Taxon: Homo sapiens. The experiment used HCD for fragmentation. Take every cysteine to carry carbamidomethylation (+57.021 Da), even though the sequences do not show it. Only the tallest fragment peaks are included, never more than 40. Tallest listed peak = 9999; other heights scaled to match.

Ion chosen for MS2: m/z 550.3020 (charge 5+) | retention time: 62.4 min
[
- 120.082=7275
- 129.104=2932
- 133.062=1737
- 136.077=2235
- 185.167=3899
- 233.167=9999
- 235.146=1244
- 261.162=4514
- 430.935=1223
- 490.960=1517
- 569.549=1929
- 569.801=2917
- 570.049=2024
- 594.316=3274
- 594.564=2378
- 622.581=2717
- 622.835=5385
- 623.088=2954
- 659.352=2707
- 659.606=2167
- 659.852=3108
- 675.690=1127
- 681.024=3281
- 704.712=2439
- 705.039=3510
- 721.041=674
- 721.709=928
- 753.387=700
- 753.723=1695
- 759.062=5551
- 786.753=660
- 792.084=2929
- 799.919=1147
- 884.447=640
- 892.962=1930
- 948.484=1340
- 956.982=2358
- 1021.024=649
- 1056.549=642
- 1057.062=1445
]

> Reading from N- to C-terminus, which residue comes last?
Asparagine (N).

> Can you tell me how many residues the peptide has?
A total of 21 residues.

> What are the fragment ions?
y1 133.062
y12^2 799.919
y13^2 892.962
y14^2 956.982
y15^2 1021.024
y15^3 681.024
y16^2 1056.549
y16^3 704.712
y17^3 759.062
y18^3 792.084
b2 261.162
b15^3 675.690
y13-17^2 884.447
y14-17^2 948.484
b10-18^2 659.352
b10-17^2 659.852
a2 233.167
Imm-F 120.082
Imm-Y 136.077

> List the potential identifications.
LFLVYAKQWWREYLQIRPSHN, probability 99%

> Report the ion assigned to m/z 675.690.
The ion at m/z 675.690 is b15^3, corresponding to the first 15 residues (LFLVYAKQWWREYLQ), charge 3+.

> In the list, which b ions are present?
b2 and b15.

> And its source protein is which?
Centrosomal protein of 76 kDa (CEP76, Q8TAP6), residues 282 to 302.

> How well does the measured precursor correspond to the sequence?
Compared with the calculated m/z (550.2972), the error amounts to +8.7 ppm.